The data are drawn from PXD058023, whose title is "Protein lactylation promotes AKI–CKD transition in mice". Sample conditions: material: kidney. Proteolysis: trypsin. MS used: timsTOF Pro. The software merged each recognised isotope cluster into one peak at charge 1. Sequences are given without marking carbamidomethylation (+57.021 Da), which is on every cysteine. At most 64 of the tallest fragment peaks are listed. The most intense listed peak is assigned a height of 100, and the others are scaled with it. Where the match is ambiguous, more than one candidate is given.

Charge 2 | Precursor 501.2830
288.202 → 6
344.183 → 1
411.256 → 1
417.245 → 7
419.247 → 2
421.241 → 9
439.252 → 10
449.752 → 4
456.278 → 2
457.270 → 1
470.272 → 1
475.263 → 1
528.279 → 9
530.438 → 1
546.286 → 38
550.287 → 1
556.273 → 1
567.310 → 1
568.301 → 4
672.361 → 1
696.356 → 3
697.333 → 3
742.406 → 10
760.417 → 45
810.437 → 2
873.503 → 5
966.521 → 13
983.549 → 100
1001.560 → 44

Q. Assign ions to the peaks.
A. 288.20 is y_2 | 344.18 is K(+86.04)E internal | 417.25 is y_3 | 439.25 is b_3-NH3 | 456.28 is b_3 | 528.28 is y_4-H2O | 546.29 is y_4 | 567.31 is b_4-H2O | 568.30 is b_4-NH3 | 696.36 is b_5-H2O | 697.33 is b_5-NH3 | 742.41 is y_5-H2O | 760.42 is y_5 | 873.50 is y_6 | 1001.56 is prec

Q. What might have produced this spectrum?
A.
1. QLK(+86.04)EELR (highly likely)

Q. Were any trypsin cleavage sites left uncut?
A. Zero.

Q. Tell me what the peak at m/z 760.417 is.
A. m/z 760.417 is assigned as y_5, that is, the last 5 residues (KEELR), charge 1+.

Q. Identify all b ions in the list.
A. b3.